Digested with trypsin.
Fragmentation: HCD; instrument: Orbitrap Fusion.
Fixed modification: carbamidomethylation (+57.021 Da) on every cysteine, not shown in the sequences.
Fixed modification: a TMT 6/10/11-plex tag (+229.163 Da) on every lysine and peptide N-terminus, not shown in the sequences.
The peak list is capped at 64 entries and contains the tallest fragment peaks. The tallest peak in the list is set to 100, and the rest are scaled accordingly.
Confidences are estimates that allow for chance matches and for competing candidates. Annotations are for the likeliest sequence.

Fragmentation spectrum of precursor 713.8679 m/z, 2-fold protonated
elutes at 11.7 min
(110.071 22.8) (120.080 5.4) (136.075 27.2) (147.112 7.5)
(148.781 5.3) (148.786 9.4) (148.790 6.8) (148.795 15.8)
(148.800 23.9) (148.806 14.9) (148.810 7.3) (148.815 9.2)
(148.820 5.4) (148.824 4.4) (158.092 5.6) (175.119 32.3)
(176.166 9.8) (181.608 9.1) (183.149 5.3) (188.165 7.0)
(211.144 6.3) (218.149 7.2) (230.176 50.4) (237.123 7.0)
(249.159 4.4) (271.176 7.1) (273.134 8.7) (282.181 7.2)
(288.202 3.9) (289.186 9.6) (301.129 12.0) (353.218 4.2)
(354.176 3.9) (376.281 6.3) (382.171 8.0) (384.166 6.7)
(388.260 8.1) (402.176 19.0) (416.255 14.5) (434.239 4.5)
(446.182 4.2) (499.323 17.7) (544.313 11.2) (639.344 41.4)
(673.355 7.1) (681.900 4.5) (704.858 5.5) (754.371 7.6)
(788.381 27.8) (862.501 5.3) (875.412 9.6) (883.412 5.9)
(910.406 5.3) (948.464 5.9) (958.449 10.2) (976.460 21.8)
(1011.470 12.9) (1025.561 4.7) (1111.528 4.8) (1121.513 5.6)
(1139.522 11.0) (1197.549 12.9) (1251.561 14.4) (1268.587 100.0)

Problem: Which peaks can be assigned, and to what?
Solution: imm Y at 136.08 | y1-NH3 at 158.09 | y1 at 175.12 | y2-NH3 at 271.18 | y2 at 288.20 | a1 at 388.26 | b1 at 416.26 | y3-NH3 at 434.24 | b2 at 544.31 | y5 at 639.34 | b3 at 673.36 | parent-H2O²⁺ at 704.86 | y6 at 754.37 | b4 at 788.38 | b5 at 875.41 | y7 at 883.41 | a6 at 948.46 | b6-H2O at 958.45 | b6 at 976.46 | y8 at 1011.47 | a7 at 1111.53 | b7-H2O at 1121.51 | b7 at 1139.52

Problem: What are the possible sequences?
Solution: WQEDSTYIR (very strong)

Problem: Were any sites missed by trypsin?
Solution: Zero missed sites.

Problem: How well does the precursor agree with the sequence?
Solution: Calculated m/z: 713.8618; error: +8.5 ppm.

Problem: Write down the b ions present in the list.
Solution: b1, b2, b3, b4, b5, b6 and b7.